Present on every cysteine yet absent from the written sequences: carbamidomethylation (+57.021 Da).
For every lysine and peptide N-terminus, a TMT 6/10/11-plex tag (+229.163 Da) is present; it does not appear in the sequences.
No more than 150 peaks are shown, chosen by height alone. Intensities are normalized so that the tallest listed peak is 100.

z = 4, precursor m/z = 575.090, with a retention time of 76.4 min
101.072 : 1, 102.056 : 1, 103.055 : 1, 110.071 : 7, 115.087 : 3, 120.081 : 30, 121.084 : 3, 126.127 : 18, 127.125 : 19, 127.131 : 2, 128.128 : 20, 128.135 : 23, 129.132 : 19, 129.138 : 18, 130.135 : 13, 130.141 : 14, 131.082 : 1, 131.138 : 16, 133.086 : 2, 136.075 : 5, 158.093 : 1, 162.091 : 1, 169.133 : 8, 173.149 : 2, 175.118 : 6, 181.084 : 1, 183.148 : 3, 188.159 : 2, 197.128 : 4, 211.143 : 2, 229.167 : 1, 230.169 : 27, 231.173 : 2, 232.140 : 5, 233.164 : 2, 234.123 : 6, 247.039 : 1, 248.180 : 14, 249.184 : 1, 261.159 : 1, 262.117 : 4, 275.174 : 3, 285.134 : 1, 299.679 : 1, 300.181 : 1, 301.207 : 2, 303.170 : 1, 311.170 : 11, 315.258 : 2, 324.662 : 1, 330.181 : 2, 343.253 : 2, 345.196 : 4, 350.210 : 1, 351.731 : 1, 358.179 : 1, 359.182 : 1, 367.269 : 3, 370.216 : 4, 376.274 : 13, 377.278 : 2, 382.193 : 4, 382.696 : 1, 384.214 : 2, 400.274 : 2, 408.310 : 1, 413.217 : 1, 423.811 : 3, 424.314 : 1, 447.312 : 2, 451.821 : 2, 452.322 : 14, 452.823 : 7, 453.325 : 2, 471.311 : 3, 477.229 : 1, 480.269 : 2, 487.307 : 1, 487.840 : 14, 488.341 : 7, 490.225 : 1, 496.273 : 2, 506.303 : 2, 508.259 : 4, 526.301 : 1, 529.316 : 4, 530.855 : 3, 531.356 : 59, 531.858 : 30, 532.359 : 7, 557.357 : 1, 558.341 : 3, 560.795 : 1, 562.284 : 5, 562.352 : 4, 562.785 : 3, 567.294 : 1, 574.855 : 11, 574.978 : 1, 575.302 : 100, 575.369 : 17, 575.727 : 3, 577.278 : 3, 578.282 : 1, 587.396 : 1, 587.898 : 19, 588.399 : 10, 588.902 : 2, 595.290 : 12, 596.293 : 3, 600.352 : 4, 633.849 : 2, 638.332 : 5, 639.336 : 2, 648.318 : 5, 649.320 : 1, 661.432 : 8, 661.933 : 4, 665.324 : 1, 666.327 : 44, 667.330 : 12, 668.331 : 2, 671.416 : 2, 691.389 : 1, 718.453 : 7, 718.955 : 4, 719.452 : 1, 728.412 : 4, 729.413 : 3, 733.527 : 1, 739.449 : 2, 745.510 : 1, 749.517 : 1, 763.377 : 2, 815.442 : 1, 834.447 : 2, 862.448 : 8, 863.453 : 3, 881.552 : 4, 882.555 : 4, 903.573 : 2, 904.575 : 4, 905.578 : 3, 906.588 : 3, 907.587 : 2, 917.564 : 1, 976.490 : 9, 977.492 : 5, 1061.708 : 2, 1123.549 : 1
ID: DYSAPVNFISAGLKK
How sure: 99%
Modified residues: only the fixed ones
Elemental formula: C98[13C]12H176N21[15N]3O28
Matched intensity: 66%
Order not shown by the fragments: none
Fragment assignments: 376.274: y1, 733.527: y2, 367.269: y2++, 423.811: y3++, 452.322: y4++, 487.840: y5++, 1061.708: y6, 531.356: y6++, 587.898: y7++, 661.432: y8++, 718.453: y9++, 345.196: b1, 508.259: b2, 595.290: b3, 666.327: b4, 763.377: b5, 862.448: b6, 976.490: b7, 1123.549: b8, 577.278: b3-H2O, 648.318: b4-H2O, 480.269: a2, 567.294: a3, 638.332: a4, 834.447: a6, 169.133: PV-CO internal, 197.128: PV internal, 233.164: FI-CO internal, 234.123: NF-CO internal, 261.159: FI internal, 262.117: NF internal, 311.170: PVN internal, 120.081: imm. F, 136.075: imm. Y, 230.169: intact tag, 126.127: tag reporter, 127.125: tag reporter, 127.131: tag reporter, 128.128: tag reporter, 128.135: tag reporter, 129.132: tag reporter, 129.138: tag reporter, 130.135: tag reporter, 130.141: tag reporter, 131.138: tag reporter, 121.084: imm. F M+1, 231.173: intact tag M+1, 377.278: y1 M+1, 424.314: y3++ M+1, 452.823: y4++ M+1, 453.325: y4++ M+2, 488.341: y5++ M+1, 531.858: y6++ M+1, 532.359: y6++ M+2, 578.282: b3-H2O M+1, 588.399: y7++ M+1, 588.902: y7++ M+2, 596.293: b3 M+1, 639.336: a4 M+1, 649.320: b4-H2O M+1, 661.933: y8++ M+1, 667.330: b4 M+1, 668.331: b4 M+2, 718.955: y9++ M+1, 719.452: y9++ M+2, 863.453: b6 M+1, 977.492: b7 M+1

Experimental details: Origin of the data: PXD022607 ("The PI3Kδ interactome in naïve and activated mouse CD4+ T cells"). Material from Mus musculus was analysed. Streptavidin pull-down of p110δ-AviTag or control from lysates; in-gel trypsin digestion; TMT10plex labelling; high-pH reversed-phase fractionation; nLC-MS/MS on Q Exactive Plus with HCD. Sample conditions: material: CD4+ T cell blasts; extract: streptavidin affinity purification; mixed: p110δ-AviTag vs control pull-down, unstimulated vs TCR-stimulated. The digestion used trypsin. Spectra were acquired by HCD fragmentation; the instrument was Q Exactive Plus.